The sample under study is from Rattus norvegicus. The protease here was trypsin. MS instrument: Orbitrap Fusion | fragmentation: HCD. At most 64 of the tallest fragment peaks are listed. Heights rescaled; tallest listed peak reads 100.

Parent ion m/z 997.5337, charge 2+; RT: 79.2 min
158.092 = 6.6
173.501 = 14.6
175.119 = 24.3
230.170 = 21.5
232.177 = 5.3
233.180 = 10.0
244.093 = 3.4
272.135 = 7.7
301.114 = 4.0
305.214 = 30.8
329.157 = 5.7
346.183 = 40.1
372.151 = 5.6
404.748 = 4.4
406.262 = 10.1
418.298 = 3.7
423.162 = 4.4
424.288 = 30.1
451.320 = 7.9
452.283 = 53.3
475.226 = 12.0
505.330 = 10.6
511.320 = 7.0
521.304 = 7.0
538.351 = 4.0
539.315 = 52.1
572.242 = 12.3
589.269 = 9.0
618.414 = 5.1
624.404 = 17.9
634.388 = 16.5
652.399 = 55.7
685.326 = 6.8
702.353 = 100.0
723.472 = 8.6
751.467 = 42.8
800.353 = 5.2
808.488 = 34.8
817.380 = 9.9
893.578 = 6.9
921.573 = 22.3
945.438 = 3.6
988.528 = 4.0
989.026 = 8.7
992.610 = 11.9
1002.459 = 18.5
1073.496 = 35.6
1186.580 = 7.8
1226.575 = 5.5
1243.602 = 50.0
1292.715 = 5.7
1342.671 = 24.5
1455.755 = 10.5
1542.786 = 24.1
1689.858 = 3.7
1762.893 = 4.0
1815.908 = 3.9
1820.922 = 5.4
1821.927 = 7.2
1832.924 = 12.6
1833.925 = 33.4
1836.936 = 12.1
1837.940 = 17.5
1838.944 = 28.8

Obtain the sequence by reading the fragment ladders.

Neutral mass 1993.053 Da (precursor m/z 997.5337, 2+).

Reading from the C-terminal end, the y series starts at water plus a proton (19.018):
y1 175.119: +156.101 = R
y3 346.183: +171.064 = possibly G + N
y4 475.226: +129.043 = E
y5 589.269: +114.043 = N
y6 702.353: +113.084 = L/I
y7 817.380: +115.027 = D
y8 945.438: +128.058 = Q
y9 1002.459: +57.021 = G
y10 1073.496: +71.037 = A
y11 1186.580: +113.084 = L/I
y12 1243.602: +57.022 = G
y13 1342.671: +99.069 = V
y14 1455.755: +113.084 = L/I
y15 1542.786: +87.031 = S
Delta (MH+ - last y): 451.27 = F with the terminal +304.21

b fragments, read from the N-terminus, starting with one proton (1.007):
b1 452.283: +451.276 = F with the terminal +304.21
b2 539.315: +87.032 = S
b3 652.399: +113.084 = L/I
b4 751.467: +99.068 = V
b5 808.488: +57.021 = G
b6 921.573: +113.085 = L/I
b7 992.610: +71.037 = A
b? 1292.715: +300.105 = possibly H + Y, or N + W

From these steps alone: (tmtpro)-FSLVGLAGQDLNE{171.064}R. Any L could be I.

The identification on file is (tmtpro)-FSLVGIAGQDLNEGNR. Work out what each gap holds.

GN weighs 171.064, for the gap of 171.064.
Whole peptide: calculated 1993.055 Da, measured 1993.053.

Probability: 0.99
Assigned peaks: 702.353 (y6); 652.399 (b3); 452.283 (b1); 539.315 (b2); 1243.602 (y12); 751.467 (b4); 346.183 (y3); 1073.496 (y10); 808.488 (b5); 305.214 (intact tag); 424.288 (a1); 1342.671 (y13); 175.119 (y1); 1542.786 (y15); 921.573 (b6); 1002.459 (y9); 624.404 (a3); 634.388 (b3-H2O); 572.242 (y5-NH3); 475.226 (y4); 992.610 (b7); 1455.755 (y14); 817.380 (y7); 589.269 (y5); 989.026 (precursor-NH3++); 723.472 (a4); 1186.580 (y11); 272.135 (y2-NH3); 511.320 (a2); 521.304 (b2-H2O); 893.578 (a6); 685.326 (y6-NH3); 158.092 (y1-NH3); 1292.715 (b10); 329.157 (y3-NH3); 372.151 (int. AGQD); 1226.575 (y12-NH3); 800.353 (y7-NH3); 988.528 (precursor-H2O++); 301.114 (int. GQD); 945.438 (y8); 244.093 (int. QD)